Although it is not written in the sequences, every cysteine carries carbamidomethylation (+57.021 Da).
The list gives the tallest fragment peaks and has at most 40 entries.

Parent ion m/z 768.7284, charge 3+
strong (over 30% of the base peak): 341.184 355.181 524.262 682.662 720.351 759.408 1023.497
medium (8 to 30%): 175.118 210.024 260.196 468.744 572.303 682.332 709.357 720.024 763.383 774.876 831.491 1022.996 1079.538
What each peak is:
ion	m/z
y2+ +LK	260.20
b5+	572.30
b6+ +H	709.36
b6++	355.18
b9++ +IGG	468.74
b14++	774.88
b18++	1023.00
b19++ +L	1079.54
Ranked matches:
1. RVVCGHIGGMSEHKGYYLLK [good, 90%]
Calculated monoisotopic mass: 2303.1667 Da; Error: -1.4 ppm; Protein: Glycosyl transferase (PP_1786, Q88LZ0); Protein positions: 968-987; Residues whose order the peaks leave open: R1-G5, I7-G9, M10-K14, G15-L18

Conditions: Organism: Pseudomonas putida KT2440. Experimental condition: strain: PaW85 (KT2440 isogenic); material: whole cells; genotype: rluA deletion; medium: M9 glucose + casamino acids; time: mid-log phase. Digestion was done with trypsin. Acquired on LTQ Orbitrap XL.